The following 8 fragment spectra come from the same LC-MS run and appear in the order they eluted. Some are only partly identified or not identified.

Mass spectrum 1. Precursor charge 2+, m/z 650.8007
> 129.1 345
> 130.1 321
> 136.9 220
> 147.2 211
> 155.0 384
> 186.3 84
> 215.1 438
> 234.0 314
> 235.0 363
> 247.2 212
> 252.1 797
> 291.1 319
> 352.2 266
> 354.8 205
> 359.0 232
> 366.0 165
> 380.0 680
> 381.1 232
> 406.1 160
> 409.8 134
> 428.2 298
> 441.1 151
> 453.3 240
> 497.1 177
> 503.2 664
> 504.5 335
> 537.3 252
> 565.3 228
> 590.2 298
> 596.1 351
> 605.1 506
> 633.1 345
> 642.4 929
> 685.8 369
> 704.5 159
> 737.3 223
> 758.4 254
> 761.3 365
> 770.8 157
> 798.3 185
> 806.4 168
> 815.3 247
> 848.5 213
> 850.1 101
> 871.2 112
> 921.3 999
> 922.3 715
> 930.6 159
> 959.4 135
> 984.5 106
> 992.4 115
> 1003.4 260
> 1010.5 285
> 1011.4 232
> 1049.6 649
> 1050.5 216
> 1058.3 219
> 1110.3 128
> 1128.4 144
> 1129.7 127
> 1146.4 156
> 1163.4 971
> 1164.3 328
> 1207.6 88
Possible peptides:
1. HNGAP[Oxidation]AFSPDGSK	75%
Matched peaks:
> 129.1 345 "y1-H2O"
> 130.1 321 "?"
> 136.9 220 "?"
> 147.2 211 "y1"
> 155.0 384 "?"
> 186.3 84 "?"
> 215.1 438 "?"
> 234.0 314 "y2 or b2-H2O"
> 235.0 363 "b2-NH3"
> 247.2 212 "?"
> 252.1 797 "b2"
> 291.1 319 "y3"
> 352.2 266 "a4"
> 354.8 205 "?"
> 359.0 232 "?"
> 366.0 165 "?"
> 380.0 680 "b4"
> 381.1 232 "b4 13C"
> 406.1 160 "y4"
> 409.8 134 "?"
> 428.2 298 "?"
> 441.1 151 "?"
> 453.3 240 "?"
> 497.1 177 "?"
> 503.2 664 "y5"
> 504.5 335 "?"
> 537.3 252 "?"
> 565.3 228 "?"
> 590.2 298 "y6"
> 596.1 351 "?"
> 605.1 506 "?"
> 633.1 345 "?"
> 642.4 929 "?"
> 685.8 369 "?"
> 704.5 159 "?"
> 737.3 223 "y7"
> 758.4 254 "?"
> 761.3 365 "?"
> 770.8 157 "?"
> 798.3 185 "b8"
> 806.4 168 "?"
> 815.3 247 "?"
> 848.5 213 "?"
> 850.1 101 "?"
> 871.2 112 "?"
> 921.3 999 "y9"
> 922.3 715 "y9 13C"
> 930.6 159 "?"
> 959.4 135 "?"
> 984.5 106 "?"
> 992.4 115 "y10 or b10-H2O"
> 1003.4 260 "?"
> 1010.5 285 "b10"
> 1011.4 232 "b10 13C"
> 1049.6 649 "y11"
> 1050.5 216 "y11 13C"
> 1058.3 219 "?"
> 1110.3 128 "?"
> 1128.4 144 "?"
> 1129.7 127 "?"
> 1146.4 156 "y12-NH3"
> 1163.4 971 "y12"
> 1164.3 328 "y12 13C"
> 1207.6 88 "?"

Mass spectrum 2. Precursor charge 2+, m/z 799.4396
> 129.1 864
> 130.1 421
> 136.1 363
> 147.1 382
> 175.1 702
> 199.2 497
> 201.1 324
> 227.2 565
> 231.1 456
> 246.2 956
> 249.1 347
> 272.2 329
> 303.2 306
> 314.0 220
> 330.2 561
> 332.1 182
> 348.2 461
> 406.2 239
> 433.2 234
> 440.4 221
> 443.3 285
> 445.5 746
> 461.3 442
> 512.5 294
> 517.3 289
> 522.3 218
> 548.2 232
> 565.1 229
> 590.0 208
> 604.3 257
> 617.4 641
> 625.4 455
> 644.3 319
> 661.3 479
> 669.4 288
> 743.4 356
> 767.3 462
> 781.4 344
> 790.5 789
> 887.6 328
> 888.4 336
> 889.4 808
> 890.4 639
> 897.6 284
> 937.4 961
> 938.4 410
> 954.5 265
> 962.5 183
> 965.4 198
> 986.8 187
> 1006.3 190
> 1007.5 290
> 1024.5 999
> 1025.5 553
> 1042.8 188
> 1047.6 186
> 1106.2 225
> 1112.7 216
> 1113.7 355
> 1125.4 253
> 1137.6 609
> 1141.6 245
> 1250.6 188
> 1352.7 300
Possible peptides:
1. FTVLISPHVN[Deamidated]KDAR	85%
Precursor error: +1.4 ppm
Matched peaks:
> 129.1 864 "?"
> 130.1 421 "?"
> 136.1 363 "?"
> 147.1 382 "?"
> 175.1 702 "y1"
> 199.2 497 "?"
> 201.1 324 "?"
> 227.2 565 "?"
> 231.1 456 "b2-H2O"
> 246.2 956 "y2"
> 249.1 347 "b2"
> 272.2 329 "?"
> 303.2 306 "?"
> 314.0 220 "?"
> 330.2 561 "b3-H2O"
> 332.1 182 "?"
> 348.2 461 "b3"
> 406.2 239 "?"
> 433.2 234 "a4"
> 440.4 221 "?"
> 443.3 285 "b4-H2O"
> 445.5 746 "?"
> 461.3 442 "b4"
> 512.5 294 "?"
> 517.3 289 "?"
> 522.3 218 "?"
> 548.2 232 "?"
> 565.1 229 "?"
> 590.0 208 "?"
> 604.3 257 "y5"
> 617.4 641 "?"
> 625.4 455 "?"
> 644.3 319 "?"
> 661.3 479 "b6"
> 669.4 288 "?"
> 743.4 356 "?"
> 767.3 462 "?"
> 781.4 344 "?"
> 790.5 789 "prec-H2O 2+"
> 887.6 328 "?"
> 888.4 336 "?"
> 889.4 808 "?"
> 890.4 639 "?"
> 897.6 284 "?"
> 937.4 961 "y8"
> 938.4 410 "y8 13C"
> 954.5 265 "?"
> 962.5 183 "?"
> 965.4 198 "?"
> 986.8 187 "?"
> 1006.3 190 "?"
> 1007.5 290 "y9-NH3"
> 1024.5 999 "y9"
> 1025.5 553 "y9 13C"
> 1042.8 188 "?"
> 1047.6 186 "?"
> 1106.2 225 "?"
> 1112.7 216 "?"
> 1113.7 355 "?"
> 1125.4 253 "?"
> 1137.6 609 "y10"
> 1141.6 245 "?"
> 1250.6 188 "y11"
> 1352.7 300 "b12"

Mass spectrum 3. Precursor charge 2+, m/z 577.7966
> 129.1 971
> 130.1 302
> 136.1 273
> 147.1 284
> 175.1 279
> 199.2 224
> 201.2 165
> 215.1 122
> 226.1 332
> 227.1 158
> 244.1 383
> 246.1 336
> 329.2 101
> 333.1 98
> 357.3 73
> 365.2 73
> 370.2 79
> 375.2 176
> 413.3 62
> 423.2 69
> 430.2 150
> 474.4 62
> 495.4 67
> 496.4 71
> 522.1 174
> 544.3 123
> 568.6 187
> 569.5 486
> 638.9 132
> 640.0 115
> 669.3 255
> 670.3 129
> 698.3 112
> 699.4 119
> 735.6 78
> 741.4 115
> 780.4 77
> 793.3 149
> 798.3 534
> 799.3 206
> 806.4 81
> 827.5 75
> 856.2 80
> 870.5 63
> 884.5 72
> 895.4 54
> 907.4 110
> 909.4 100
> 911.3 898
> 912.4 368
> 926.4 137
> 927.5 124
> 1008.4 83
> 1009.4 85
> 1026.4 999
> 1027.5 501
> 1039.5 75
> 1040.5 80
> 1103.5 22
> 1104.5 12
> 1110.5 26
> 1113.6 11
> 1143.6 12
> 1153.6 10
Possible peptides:
1. KN[Deamidated]IEFFEAR	99%
Precursor error: +1.6 ppm
Matched peaks:
> 129.1 971 "?"
> 130.1 302 "?"
> 136.1 273 "?"
> 147.1 284 "?"
> 175.1 279 "y1"
> 199.2 224 "?"
> 201.2 165 "?"
> 215.1 122 "?"
> 226.1 332 "b2-H2O"
> 227.1 158 "?"
> 244.1 383 "b2"
> 246.1 336 "y2"
> 329.2 101 "a3"
> 333.1 98 "?"
> 357.3 73 "?"
> 365.2 73 "?"
> 370.2 79 "?"
> 375.2 176 "y3"
> 413.3 62 "?"
> 423.2 69 "?"
> 430.2 150 "?"
> 474.4 62 "?"
> 495.4 67 "?"
> 496.4 71 "?"
> 522.1 174 "y4"
> 544.3 123 "?"
> 568.6 187 "prec-H2O 2+"
> 569.5 486 "?"
> 638.9 132 "?"
> 640.0 115 "?"
> 669.3 255 "y5"
> 670.3 129 "y5 13C"
> 698.3 112 "?"
> 699.4 119 "?"
> 735.6 78 "?"
> 741.4 115 "?"
> 780.4 77 "b6"
> 793.3 149 "?"
> 798.3 534 "y6"
> 799.3 206 "y6 13C"
> 806.4 81 "?"
> 827.5 75 "?"
> 856.2 80 "?"
> 870.5 63 "?"
> 884.5 72 "?"
> 895.4 54 "?"
> 907.4 110 "?"
> 909.4 100 "b7"
> 911.3 898 "y7"
> 912.4 368 "y7 13C"
> 926.4 137 "?"
> 927.5 124 "?"
> 1008.4 83 "y8-H2O"
> 1009.4 85 "y8-NH3"
> 1026.4 999 "y8"
> 1027.5 501 "y8 13C"
> 1039.5 75 "?"
> 1040.5 80 "?"
> 1103.5 22 "?"
> 1104.5 12 "?"
> 1110.5 26 "?"
> 1113.6 11 "?"
> 1143.6 12 "?"
> 1153.6 10 "?"

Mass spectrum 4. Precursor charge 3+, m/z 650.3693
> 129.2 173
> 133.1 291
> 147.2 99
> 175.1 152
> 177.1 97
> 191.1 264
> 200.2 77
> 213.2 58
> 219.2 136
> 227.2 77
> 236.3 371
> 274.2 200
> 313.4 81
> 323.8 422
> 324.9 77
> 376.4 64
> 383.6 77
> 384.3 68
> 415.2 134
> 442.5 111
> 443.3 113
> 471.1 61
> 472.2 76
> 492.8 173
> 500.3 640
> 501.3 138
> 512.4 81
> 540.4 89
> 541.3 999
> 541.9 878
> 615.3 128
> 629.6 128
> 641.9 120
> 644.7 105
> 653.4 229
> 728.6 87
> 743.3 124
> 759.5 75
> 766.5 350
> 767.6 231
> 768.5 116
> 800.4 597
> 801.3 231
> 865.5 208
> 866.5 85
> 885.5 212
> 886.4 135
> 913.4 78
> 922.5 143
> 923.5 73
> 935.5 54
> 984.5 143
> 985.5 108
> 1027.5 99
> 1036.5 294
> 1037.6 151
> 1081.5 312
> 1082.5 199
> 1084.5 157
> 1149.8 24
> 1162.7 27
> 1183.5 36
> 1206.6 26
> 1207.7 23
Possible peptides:
1. [Acetyl]-GVNKVILVGNLGQDPEVR	70%
Matched peaks:
> 129.2 173 "?"
> 133.1 291 "?"
> 147.2 99 "?"
> 175.1 152 "y1"
> 177.1 97 "?"
> 191.1 264 "?"
> 200.2 77 "?"
> 213.2 58 "?"
> 219.2 136 "?"
> 227.2 77 "?"
> 236.3 371 "?"
> 274.2 200 "y2"
> 313.4 81 "?"
> 323.8 422 "?"
> 324.9 77 "?"
> 376.4 64 "?"
> 383.6 77 "b7 2+"
> 384.3 68 "?"
> 415.2 134 "?"
> 442.5 111 "?"
> 443.3 113 "?"
> 471.1 61 "?"
> 472.2 76 "?"
> 492.8 173 "?"
> 500.3 640 "y4"
> 501.3 138 "y4 13C"
> 512.4 81 "?"
> 540.4 89 "?"
> 541.3 999 "?"
> 541.9 878 "?"
> 615.3 128 "y5"
> 629.6 128 "?"
> 641.9 120 "?"
> 644.7 105 "prec-H2O 3+"
> 653.4 229 "b6"
> 728.6 87 "?"
> 743.3 124 "y6"
> 759.5 75 "?"
> 766.5 350 "b7"
> 767.6 231 "?"
> 768.5 116 "?"
> 800.4 597 "y7"
> 801.3 231 "y7 13C"
> 865.5 208 "b8"
> 866.5 85 "b8 13C"
> 885.5 212 "?"
> 886.4 135 "?"
> 913.4 78 "y8"
> 922.5 143 "b9"
> 923.5 73 "b9 13C"
> 935.5 54 "?"
> 984.5 143 "?"
> 985.5 108 "?"
> 1027.5 99 "y9"
> 1036.5 294 "b10"
> 1037.6 151 "b10 13C"
> 1081.5 312 "?"
> 1082.5 199 "?"
> 1084.5 157 "y10"
> 1149.8 24 "b11"
> 1162.7 27 "?"
> 1183.5 36 "y11"
> 1206.6 26 "b12"
> 1207.7 23 "b12 13C"

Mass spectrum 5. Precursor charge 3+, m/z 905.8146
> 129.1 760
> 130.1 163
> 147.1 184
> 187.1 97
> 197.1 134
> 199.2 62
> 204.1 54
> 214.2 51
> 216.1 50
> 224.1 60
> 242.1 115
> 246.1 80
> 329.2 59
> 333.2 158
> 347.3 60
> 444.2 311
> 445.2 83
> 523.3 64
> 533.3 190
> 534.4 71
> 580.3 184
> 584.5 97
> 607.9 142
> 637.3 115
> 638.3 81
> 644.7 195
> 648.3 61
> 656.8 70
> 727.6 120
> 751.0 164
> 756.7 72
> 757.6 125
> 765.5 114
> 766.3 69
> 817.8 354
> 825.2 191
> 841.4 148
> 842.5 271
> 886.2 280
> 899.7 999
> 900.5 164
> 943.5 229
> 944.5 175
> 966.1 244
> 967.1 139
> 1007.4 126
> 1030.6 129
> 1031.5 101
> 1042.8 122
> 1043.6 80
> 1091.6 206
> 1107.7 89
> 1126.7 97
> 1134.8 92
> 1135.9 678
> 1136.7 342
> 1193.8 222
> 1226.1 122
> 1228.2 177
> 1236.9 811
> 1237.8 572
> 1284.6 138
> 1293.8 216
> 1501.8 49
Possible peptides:
1. KISN[Deamidated]GEGVERVFQTHSPVVDSISVK selected as M+2	80%
2. KISNGEGVERVFQ[Deamidated]THSPVVDSISVK selected as M+2	5%
Matched peaks, assuming the first:
> 129.1 760 "y1-H2O"
> 130.1 163 "?"
> 147.1 184 "y1"
> 187.1 97 "?"
> 197.1 134 "?"
> 199.2 62 "?"
> 204.1 54 "?"
> 214.2 51 "a2"
> 216.1 50 "?"
> 224.1 60 "b2-H2O"
> 242.1 115 "b2"
> 246.1 80 "y2"
> 329.2 59 "b3"
> 333.2 158 "y3"
> 347.3 60 "?"
> 444.2 311 "b4"
> 445.2 83 "b4 13C"
> 523.3 64 "?"
> 533.3 190 "y5"
> 534.4 71 "y5 13C"
> 580.3 184 "?"
> 584.5 97 "y11 2+"
> 607.9 142 "?"
> 637.3 115 "?"
> 638.3 81 "?"
> 644.7 195 "?"
> 648.3 61 "y6"
> 656.8 70 "?"
> 727.6 120 "?"
> 751.0 164 "?"
> 756.7 72 "?"
> 757.6 125 "y21 3+"
> 765.5 114 "?"
> 766.3 69 "?"
> 817.8 354 "?"
> 825.2 191 "?"
> 841.4 148 "?"
> 842.5 271 "b15 2+"
> 886.2 280 "b16 2+"
> 899.7 999 "?"
> 900.5 164 "?"
> 943.5 229 "y9"
> 944.5 175 "y9 13C"
> 966.1 244 "?"
> 967.1 139 "?"
> 1007.4 126 "?"
> 1030.6 129 "y10"
> 1031.5 101 "y10 13C"
> 1042.8 122 "y19 2+"
> 1043.6 80 "a10"
> 1091.6 206 "?"
> 1107.7 89 "?"
> 1126.7 97 "y21-H2O 2+"
> 1134.8 92 "b21 2+"
> 1135.9 678 "y21 2+"
> 1136.7 342 "?"
> 1193.8 222 "?"
> 1226.1 122 "b23-NH3 2+ or b23-H2O 2+"
> 1228.2 177 "?"
> 1236.9 811 "y23 2+"
> 1237.8 572 "?"
> 1284.6 138 "?"
> 1293.8 216 "?"
> 1501.8 49 "?"

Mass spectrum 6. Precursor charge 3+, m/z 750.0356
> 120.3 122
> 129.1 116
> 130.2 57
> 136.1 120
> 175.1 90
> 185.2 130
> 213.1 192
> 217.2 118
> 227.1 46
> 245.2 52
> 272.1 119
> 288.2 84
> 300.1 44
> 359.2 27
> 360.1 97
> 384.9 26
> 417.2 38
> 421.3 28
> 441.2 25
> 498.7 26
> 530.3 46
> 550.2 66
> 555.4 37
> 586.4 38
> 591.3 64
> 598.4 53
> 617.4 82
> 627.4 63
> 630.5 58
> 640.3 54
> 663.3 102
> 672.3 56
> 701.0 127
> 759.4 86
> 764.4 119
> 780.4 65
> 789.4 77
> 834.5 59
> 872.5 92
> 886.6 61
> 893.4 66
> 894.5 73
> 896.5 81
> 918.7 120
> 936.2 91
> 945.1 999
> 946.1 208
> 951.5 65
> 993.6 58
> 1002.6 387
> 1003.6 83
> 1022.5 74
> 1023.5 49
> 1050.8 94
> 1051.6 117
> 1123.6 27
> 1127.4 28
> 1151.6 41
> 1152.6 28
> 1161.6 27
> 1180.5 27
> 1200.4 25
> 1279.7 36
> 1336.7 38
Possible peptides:
1. FPDPVDRAAQEEEFSLELR	99%
Precursor error: +1.9 ppm
Matched peaks:
> 120.3 122 "?"
> 129.1 116 "?"
> 130.2 57 "?"
> 136.1 120 "?"
> 175.1 90 "y1"
> 185.2 130 "?"
> 213.1 192 "?"
> 217.2 118 "a2"
> 227.1 46 "b2-H2O"
> 245.2 52 "b2"
> 272.1 119 "?"
> 288.2 84 "y2"
> 300.1 44 "?"
> 359.2 27 "?"
> 360.1 97 "b3"
> 384.9 26 "?"
> 417.2 38 "y3"
> 421.3 28 "?"
> 441.2 25 "?"
> 498.7 26 "?"
> 530.3 46 "y4"
> 550.2 66 "?"
> 555.4 37 "?"
> 586.4 38 "?"
> 591.3 64 "?"
> 598.4 53 "?"
> 617.4 82 "y5"
> 627.4 63 "?"
> 630.5 58 "?"
> 640.3 54 "y10 2+"
> 663.3 102 "?"
> 672.3 56 "?"
> 701.0 127 "y18 3+"
> 759.4 86 "?"
> 764.4 119 "y6"
> 780.4 65 "y13-H2O 2+"
> 789.4 77 "y13 2+"
> 834.5 59 "?"
> 872.5 92 "?"
> 886.6 61 "?"
> 893.4 66 "y7"
> 894.5 73 "?"
> 896.5 81 "y15 2+"
> 918.7 120 "?"
> 936.2 91 "y16-H2O 2+"
> 945.1 999 "y16 2+"
> 946.1 208 "?"
> 951.5 65 "b9-H2O"
> 993.6 58 "y17-H2O 2+"
> 1002.6 387 "y17 2+"
> 1003.6 83 "?"
> 1022.5 74 "y8"
> 1023.5 49 "y8 13C"
> 1050.8 94 "y18 2+"
> 1051.6 117 "?"
> 1123.6 27 "?"
> 1127.4 28 "?"
> 1151.6 41 "y9"
> 1152.6 28 "y9 13C"
> 1161.6 27 "?"
> 1180.5 27 "?"
> 1200.4 25 "?"
> 1279.7 36 "y10"
> 1336.7 38 "?"

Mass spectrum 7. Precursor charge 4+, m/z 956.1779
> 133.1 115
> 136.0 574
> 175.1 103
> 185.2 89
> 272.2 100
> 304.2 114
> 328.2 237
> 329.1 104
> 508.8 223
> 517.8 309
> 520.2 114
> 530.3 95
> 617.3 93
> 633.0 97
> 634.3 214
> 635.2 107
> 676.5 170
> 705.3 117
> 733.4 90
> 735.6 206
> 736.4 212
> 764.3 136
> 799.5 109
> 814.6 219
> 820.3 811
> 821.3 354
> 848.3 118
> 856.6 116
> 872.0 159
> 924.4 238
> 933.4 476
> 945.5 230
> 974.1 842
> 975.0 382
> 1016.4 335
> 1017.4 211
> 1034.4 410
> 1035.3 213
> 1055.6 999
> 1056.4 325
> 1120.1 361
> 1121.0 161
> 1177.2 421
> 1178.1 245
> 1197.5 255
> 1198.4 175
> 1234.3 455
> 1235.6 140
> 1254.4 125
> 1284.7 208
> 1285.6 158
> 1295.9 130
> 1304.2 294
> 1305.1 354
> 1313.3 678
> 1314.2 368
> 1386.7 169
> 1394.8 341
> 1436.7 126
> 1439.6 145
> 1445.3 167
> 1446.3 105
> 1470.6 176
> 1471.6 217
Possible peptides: no confident match

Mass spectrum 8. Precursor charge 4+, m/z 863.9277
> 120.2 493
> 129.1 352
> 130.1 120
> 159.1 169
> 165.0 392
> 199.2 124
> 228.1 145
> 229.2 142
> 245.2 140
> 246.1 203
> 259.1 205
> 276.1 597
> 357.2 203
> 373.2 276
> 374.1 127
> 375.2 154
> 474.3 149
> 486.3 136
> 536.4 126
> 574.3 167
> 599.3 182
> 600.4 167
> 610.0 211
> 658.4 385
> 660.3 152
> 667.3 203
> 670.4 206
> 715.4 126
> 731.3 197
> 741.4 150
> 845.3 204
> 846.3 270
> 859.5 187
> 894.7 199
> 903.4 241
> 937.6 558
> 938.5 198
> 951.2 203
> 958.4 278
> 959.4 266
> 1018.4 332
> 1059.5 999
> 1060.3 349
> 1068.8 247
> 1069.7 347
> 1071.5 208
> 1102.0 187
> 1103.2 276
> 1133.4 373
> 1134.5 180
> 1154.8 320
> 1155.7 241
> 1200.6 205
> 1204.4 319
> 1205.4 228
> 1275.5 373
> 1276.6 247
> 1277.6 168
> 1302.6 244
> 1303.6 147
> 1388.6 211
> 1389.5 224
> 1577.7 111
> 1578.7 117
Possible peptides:
1. FQDEEVQRDVSIMPYKIIGADN[Deamidated]GDAWLDVK	75%
2. FQDEEVQRDVSIMPYKIIGADNGDAWLDVK selected as M+1	15%
Either deamidation, or the instrument picked a heavier isotope.
Matched peaks, assuming the first:
> 120.2 493 "imm F"
> 129.1 352 "y1-H2O"
> 130.1 120 "?"
> 159.1 169 "imm W"
> 165.0 392 "?"
> 199.2 124 "?"
> 228.1 145 "y2-H2O"
> 229.2 142 "?"
> 245.2 140 "?"
> 246.1 203 "y2"
> 259.1 205 "b2-NH3"
> 276.1 597 "b2"
> 357.2 203 "?"
> 373.2 276 "b3-H2O"
> 374.1 127 "?"
> 375.2 154 "?"
> 474.3 149 "y4"
> 486.3 136 "?"
> 536.4 126 "?"
> 574.3 167 "b9 2+"
> 599.3 182 "?"
> 600.4 167 "?"
> 610.0 211 "?"
> 658.4 385 "?"
> 660.3 152 "y5"
> 667.3 203 "b11 2+"
> 670.4 206 "?"
> 715.4 126 "?"
> 731.3 197 "y6"
> 741.4 150 "?"
> 845.3 204 "?"
> 846.3 270 "y7"
> 859.5 187 "prec-H2O 4+"
> 894.7 199 "?"
> 903.4 241 "y8"
> 937.6 558 "?"
> 938.5 198 "?"
> 951.2 203 "?"
> 958.4 278 "?"
> 959.4 266 "?"
> 1018.4 332 "y9"
> 1059.5 999 "?"
> 1060.3 349 "?"
> 1068.8 247 "?"
> 1069.7 347 "b28 3+"
> 1071.5 208 "?"
> 1102.0 187 "?"
> 1103.2 276 "?"
> 1133.4 373 "y10"
> 1134.5 180 "y10 13C"
> 1154.8 320 "?"
> 1155.7 241 "?"
> 1200.6 205 "?"
> 1204.4 319 "y11"
> 1205.4 228 "y11 13C"
> 1275.5 373 "b22 2+"
> 1276.6 247 "?"
> 1277.6 168 "?"
> 1302.6 244 "?"
> 1303.6 147 "?"
> 1388.6 211 "b25-NH3 2+ or b25-H2O 2+"
> 1389.5 224 "?"
> 1577.7 111 "b13"
> 1578.7 117 "b13 13C"

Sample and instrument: Protease for the digest: trypsin. Tandem mass spectra were obtained on Orbitrap Fusion by means of HCD fragmentation. Low-resolution MS/MS; allow 0.5 m/z on fragment masses.